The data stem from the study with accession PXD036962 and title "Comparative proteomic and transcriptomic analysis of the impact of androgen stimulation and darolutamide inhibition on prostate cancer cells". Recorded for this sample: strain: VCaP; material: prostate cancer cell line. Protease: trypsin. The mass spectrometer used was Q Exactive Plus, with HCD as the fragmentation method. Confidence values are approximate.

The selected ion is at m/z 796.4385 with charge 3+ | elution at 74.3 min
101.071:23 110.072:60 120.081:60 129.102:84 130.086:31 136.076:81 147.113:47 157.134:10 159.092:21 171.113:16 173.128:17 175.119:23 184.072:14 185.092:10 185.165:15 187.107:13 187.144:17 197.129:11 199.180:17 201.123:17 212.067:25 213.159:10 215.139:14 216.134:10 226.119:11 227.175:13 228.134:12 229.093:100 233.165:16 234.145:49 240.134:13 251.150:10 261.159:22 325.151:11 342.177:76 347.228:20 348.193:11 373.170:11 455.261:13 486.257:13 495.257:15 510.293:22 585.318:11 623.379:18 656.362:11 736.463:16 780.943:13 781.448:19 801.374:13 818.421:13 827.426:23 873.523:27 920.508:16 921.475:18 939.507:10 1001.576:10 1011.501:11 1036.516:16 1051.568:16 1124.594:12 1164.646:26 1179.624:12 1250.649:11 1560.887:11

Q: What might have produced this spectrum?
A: NNLIEKDPSLVYQHLLYLSK 0.99

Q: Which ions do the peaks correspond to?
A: immonium Q at 101.071; immonium H at 110.072; y1-18 at 129.102; y1-17 at 130.086; immonium Y at 136.076; y1 at 147.113; internal SL-28 at 173.128; internal PS at 185.092; internal LV-28 at 185.165; internal LI-28 at 199.180; internal SL at 201.123; b2-17 at 212.067; internal LV at 213.159; y2-18 at 216.134; internal LI at 227.175; internal NL at 228.134; b2 at 229.093; y2 at 234.145; internal HL at 251.150; b3-17 at 325.151; b3 at 342.177; y3 at 347.228; b6-17^2 at 348.193; internal EKD at 373.170; b4 at 455.261; internal IEKD at 486.257; y4 at 510.293; y5 at 623.379; y6 at 736.463; y13^2 at 780.943; y13^2+i at 781.448; b7 at 827.426; y7 at 873.523; b16^2 at 939.507; y8 at 1001.576; b9 at 1011.501; b10 at 1124.594; y9 at 1164.646; y13 at 1560.887

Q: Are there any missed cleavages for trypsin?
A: 1 left uncut: after K6.

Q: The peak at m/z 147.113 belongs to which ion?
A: Identity of m/z 147.113: y1 - the last residue (K), charge 1+.

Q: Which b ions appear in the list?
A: b2, b3, b4, b7, b9, b10 and b16.